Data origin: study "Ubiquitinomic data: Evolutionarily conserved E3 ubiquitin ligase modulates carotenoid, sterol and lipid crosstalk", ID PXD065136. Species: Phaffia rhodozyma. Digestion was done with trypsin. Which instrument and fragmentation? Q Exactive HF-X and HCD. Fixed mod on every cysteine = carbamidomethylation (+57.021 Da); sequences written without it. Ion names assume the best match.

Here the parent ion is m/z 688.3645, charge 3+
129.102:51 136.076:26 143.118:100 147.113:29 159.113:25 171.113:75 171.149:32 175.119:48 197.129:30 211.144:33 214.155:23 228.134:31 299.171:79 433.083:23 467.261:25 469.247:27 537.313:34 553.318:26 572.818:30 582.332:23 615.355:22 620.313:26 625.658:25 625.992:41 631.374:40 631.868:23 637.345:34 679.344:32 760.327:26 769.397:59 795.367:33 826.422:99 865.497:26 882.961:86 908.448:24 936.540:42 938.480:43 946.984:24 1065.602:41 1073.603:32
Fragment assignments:
136.076,imm. Y
143.118,a(2)
171.113,b(2)
175.119,y(1)
228.134,int VQ
299.171,b(3)
572.818,y(10)(2+)
615.355,y(5)
637.345,y(11)(2+)
679.344,y(12)-17(2+)
769.397,y(13)(2+)
826.422,y(14)(2+)
865.497,y(7)
882.961,y(15)(2+)
936.540,y(8)
938.480,y(16)-17(2+)
946.984,y(16)(2+)
1073.603,y(9)
Likeliest peptide: AVQLNYTEAHAHLQQAIR
Probability: 99%
Competing matches: none
Modifications: none
Elemental formula: C90H143N29O27
Explained intensity: 57%
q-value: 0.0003
Protein match: 26S proteasome regulatory complex, subunit RPN3/PSMD3 (A0A0F7SJM0)
Protein positions: 289-306